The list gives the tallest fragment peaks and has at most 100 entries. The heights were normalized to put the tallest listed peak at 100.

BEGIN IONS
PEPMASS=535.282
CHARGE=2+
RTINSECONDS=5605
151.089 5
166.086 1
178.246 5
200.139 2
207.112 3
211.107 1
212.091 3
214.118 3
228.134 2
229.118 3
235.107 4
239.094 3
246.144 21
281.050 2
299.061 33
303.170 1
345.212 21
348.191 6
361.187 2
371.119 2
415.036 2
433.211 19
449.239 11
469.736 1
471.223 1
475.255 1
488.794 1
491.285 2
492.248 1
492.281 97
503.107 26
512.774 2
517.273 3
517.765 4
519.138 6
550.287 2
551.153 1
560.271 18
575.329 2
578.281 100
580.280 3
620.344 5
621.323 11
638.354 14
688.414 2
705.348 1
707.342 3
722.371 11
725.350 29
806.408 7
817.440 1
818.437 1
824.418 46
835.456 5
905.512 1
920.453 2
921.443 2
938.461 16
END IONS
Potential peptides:
1. AYLTEFVNL (medium)
2. AYITEFVNL (very low)
The sequence fits with Ile and with Leu.
Precursor neutral mass: 1068.549 Da
Annotation for the first candidate: a2 (207.112), internal VN (214.118), y2-18 (228.134), y2-17 (229.118), b2 (235.107), y2 (246.144), y3 (345.212), b3 (348.191), internal FVN (361.187), b4 (449.239), y4-17 (475.255), y4 (492.281), a5 (550.287), b5-18 (560.271), b5 (578.281), y5 (621.323), y6-17 (705.348), b6-18 (707.342), y6 (722.371), b6 (725.350), b7-18 (806.408), y7-18 (817.440), b7 (824.418), y7 (835.456), b8-18 (920.453), b8 (938.461)

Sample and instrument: The material is from Homo sapiens. Sample details: material: CD34-enriched hematopoietic progenitor cells from mobilized blood; clinical group: benign (no hematological malignancy); extract: HLA class I peptides (W6/32 immunoaffinity); method: nano-LC-MS/MS, Orbitrap Fusion Lumos, CID, positive. There was no protease digestion in this experiment. The data were collected using CID fragmentation.